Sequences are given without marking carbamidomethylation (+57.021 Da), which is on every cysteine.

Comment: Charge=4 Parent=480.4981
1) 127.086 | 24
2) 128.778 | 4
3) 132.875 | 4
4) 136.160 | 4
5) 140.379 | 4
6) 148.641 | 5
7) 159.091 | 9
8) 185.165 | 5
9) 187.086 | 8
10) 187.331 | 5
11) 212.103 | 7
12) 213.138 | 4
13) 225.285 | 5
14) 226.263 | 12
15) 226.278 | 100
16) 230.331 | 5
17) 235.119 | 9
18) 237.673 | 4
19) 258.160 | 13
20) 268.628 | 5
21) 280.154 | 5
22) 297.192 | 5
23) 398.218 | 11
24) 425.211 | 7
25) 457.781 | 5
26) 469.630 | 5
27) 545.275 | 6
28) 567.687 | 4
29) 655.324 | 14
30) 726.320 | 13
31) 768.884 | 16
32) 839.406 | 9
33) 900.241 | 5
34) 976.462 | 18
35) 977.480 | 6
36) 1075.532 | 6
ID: VWPGGLPHVHIWDYSR
Probability: 0.99
PTMs: none; Molecular formula: C92H127N25O21; Precursor mass error: -0.3 ppm; Cleavages seen: 8 of 15; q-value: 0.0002; From protein: glutamate--tRNA ligase (CHLRE_11g467547v5, A8JF35); Taxon: Chlamydomonas reinhardtii
Fragment matches: y7 at 976.462 | y13²⁺ at 768.884 | y10²⁺ at 655.324 | y5 at 726.320 | a2 at 258.160 | y6 at 839.406 | immonium W at 159.091 | int PGG at 212.103 | y3 at 425.211 | y8 at 1075.532 | y14³⁺ at 545.275

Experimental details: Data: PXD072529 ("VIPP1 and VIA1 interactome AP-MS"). Species listed for the study: Synechocystis sp. PCC 6803 and Chlamydomonas reinhardtii. Sample details: extract: co-immunoprecipitation eluate, in-gel trypsin digest. The protease here was trypsin. Ion dissociation was performed by HCD.